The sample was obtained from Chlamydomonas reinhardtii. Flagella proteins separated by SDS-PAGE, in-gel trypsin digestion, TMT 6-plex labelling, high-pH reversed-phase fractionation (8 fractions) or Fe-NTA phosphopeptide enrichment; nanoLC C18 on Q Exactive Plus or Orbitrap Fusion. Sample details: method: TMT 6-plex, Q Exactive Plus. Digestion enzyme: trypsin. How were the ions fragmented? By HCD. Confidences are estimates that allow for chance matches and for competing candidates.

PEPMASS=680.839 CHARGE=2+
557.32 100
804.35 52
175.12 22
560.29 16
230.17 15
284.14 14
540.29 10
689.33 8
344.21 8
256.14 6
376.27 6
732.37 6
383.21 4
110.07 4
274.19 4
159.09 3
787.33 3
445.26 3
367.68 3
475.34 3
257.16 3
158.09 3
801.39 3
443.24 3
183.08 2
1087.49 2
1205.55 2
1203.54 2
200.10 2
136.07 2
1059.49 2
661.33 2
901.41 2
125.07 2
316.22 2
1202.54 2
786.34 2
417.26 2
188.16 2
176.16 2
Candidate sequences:
#1 [+229.1629]-NTDEDPWVR (99%)
PTMs: a TMT 6/10/11-plex tag on the N-terminus | Molecular formula: C56[13C]4H90N15[15N]O20 | Bonds covered: 8 of 8 | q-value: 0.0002 | From protein: Calcium-transporting ATPase (CHLRE_12g505350v5, A0A2K3D2Z5) | Observed mass: 1359.663 Da | Order taken from the database: none
Matched peaks: 175.12: y_1, 274.19: y_2, 557.32: y_4, 801.39: y_6, 344.21: b_1, 445.26: b_2, 560.29: b_3, 689.33: b_4, 804.35: b_5, 901.41: b_6, 1087.49: b_7, 158.09: y_1-NH3, 257.16: y_2-NH3, 443.24: y_3-NH3, 540.29: y_4-NH3, 786.34: b_5-H2O, 787.33: b_5-NH3, 316.22: a_1, 417.26: a_2, 661.33: a_4, 1059.49: a_7, 256.14: int(PW-CO), 284.14: int(PW), 383.21: int(PWV), 159.09: Imm-W, 230.17: whole tag